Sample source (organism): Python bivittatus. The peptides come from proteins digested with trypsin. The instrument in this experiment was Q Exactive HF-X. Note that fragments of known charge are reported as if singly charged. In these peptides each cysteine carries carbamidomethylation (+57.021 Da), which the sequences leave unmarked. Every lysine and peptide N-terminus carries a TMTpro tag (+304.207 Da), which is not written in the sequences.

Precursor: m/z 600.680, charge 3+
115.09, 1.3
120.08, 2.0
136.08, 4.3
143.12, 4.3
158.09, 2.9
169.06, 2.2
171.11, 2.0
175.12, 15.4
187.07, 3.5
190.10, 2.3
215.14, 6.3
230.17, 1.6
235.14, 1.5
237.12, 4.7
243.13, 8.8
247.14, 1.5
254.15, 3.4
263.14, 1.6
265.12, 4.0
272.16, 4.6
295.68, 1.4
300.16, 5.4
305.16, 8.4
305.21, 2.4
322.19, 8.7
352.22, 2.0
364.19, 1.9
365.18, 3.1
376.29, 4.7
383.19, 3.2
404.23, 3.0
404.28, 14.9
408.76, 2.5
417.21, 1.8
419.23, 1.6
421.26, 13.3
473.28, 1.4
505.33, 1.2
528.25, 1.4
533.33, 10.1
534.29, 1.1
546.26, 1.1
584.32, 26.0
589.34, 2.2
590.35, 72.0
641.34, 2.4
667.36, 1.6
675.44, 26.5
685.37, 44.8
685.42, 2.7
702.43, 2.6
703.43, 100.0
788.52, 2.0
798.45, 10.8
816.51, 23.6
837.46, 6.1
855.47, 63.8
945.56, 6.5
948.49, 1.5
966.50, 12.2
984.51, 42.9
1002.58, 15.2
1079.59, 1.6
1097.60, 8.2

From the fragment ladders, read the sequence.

The precursor's neutral mass is 1799.018 Da, given m/z 600.680 and charge 3+.

With water plus a proton (19.018) as the starting point, the y ladder from the C-terminus reads:
y1 175.12: +156.10 = R
y2 322.19: +147.07 = F
y3 421.26: +99.07 = V
y4 584.32: +163.06 = Y
y5 685.37: +101.05 = T
y6 798.45: +113.08 = L/I
y7 855.47: +57.02 = G
y8 984.51: +129.04 = E
y9 1097.60: +113.09 = L/I
Step from the final y ion to the whole peptide (MH+): 702.43 = residues not identified by this step

Stepping through the b ions from the N-terminus, beginning from a proton (1.007):
b1 404.28: +403.27 = V with the terminal +304.21
b2 533.33: +129.05 = E
b3 590.35: +57.02 = G
b4 703.43: +113.08 = L/I
b5 816.51: +113.08 = L/I
b6 945.56: +129.05 = E
b7 1002.58: +57.02 = G

The spectrum matches VEGLLEGLTYVFR, whose calculated mass is 1799.015 Da. Caveat: nothing in these steps tells L from I.

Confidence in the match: confident, 99%
Identified fragments: imm(F) 120.08, imm(Y) 136.08, int GL-28 143.12, y(1)-17 158.09, int EG-18 169.06, int GL 171.11, y(1) 175.12, int EG 187.07, int LT 215.14, int YV-28 235.14, int TY-28 237.12, int LE 243.13, int VF 247.14, int GLT-18 254.15, int YV 263.14, int TY 265.12, int GLT 272.16, int EGL 300.16, y(2)-17 305.16, whole tag 305.21, y(2) 322.19, int TYV 364.19, a(1) 376.29, y(3)-17 404.23, b(1) 404.28, y(7)-18^2+ 419.23, y(3) 421.26, a(2) 505.33, b(2) 533.33, y(4) 584.32, b(3) 590.35, y(5)-18 667.36, a(4) 675.44, y(5) 685.37, b(4)-18 685.42, b(4) 703.43, a(5) 788.52, y(6) 798.45, b(5) 816.51, y(7)-18 837.46, y(7) 855.47, b(6) 945.56, y(8)-18 966.50, y(8) 984.51, b(7) 1002.58, y(9)-18 1079.59, y(9) 1097.60